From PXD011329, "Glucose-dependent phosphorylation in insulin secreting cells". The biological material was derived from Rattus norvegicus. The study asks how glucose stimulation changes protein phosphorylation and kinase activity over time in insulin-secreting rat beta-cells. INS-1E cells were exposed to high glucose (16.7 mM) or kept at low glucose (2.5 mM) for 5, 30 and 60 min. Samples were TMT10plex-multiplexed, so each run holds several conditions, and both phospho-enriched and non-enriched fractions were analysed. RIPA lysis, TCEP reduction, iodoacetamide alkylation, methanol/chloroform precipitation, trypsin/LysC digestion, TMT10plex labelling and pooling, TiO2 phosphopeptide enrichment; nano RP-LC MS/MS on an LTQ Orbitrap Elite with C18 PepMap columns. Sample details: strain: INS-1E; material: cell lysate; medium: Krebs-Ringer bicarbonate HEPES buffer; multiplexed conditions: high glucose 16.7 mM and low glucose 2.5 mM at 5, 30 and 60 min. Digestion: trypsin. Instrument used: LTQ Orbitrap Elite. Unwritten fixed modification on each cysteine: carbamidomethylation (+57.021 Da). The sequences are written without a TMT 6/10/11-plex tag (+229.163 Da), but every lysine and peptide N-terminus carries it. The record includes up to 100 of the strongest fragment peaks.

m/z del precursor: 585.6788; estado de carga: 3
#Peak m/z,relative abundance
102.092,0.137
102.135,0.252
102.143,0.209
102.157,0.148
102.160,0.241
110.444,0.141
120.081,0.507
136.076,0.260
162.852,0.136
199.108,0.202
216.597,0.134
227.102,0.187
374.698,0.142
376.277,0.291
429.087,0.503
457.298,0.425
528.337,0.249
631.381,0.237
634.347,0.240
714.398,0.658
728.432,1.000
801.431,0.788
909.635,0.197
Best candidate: NLAADSLLPTLLER (90%)
Modifications: only the fixed ones | Chemical formula: C75[13C]4H136N19[15N]O24 | Calculated monoisotopic mass: 1754.0141 Da | Error: +0.3 ppm | Intensity explained: 49% | Residues whose order the peaks leave open: N1-L2, A4-D5, T10-R14
Assignments:
| m/z | ion |
|---|---|
| 199.11 | int. PT |
| 457.30 | b2 |
| 528.34 | b3 |
| 631.38 | y5 |
| 714.40 | b5 |
| 728.43 | y6 |
| 801.43 | b6 |